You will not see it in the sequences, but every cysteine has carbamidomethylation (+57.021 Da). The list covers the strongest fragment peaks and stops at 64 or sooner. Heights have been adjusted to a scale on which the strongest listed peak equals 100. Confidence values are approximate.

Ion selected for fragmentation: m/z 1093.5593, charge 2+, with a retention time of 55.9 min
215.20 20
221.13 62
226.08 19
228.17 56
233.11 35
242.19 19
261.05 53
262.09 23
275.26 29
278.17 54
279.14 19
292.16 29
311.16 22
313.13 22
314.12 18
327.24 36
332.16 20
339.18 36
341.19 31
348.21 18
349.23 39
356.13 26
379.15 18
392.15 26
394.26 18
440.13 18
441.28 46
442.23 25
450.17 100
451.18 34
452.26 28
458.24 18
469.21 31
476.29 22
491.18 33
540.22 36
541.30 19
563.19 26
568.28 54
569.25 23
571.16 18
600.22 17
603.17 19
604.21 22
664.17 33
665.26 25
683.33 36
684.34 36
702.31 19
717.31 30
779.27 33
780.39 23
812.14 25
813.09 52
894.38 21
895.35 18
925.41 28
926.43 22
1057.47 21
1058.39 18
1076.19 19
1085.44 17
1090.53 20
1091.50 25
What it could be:
  KLNLVDELGFYDDTITAMK [very strong]
Modifications: none
Molecular formula: C98H156N22O32S
Monoisotopic mass: 2185.0977 Da
Explained intensity: 33%
Source protein: Putative signal peptide peptidase SppA (sppA, O34525)
Protein positions: 258-276
Residues the ladder does not order: K1-L2, E7-L8, G9-F10, M18-K19
Peak identities: 242.19 -> b2, 278.17 -> y2, 339.18 -> b3-NH3, 349.23 -> y3, 356.13 -> b3, 450.17 -> y4, 451.18 -> y4 13C, 469.21 -> b4, 563.19 -> y5, 568.28 -> b5, 569.25 -> b5 13C, 664.17 -> y6, 683.33 -> b6, 779.27 -> y7, 894.38 -> y8, 925.41 -> b8, 1057.47 -> y9

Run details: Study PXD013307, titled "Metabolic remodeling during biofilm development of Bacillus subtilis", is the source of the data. The biological material was derived from Bacillus subtilis subsp. subtilis NCIB 3610 = ATCC 6051 = DSM 10. The sample: strain: NCIB 3610; material: pellicle biofilm cells; time: 32 h. Cleaved with trypsin. Ion dissociation was performed by HCD. Expect fragment mass errors of up to 0.5 m/z.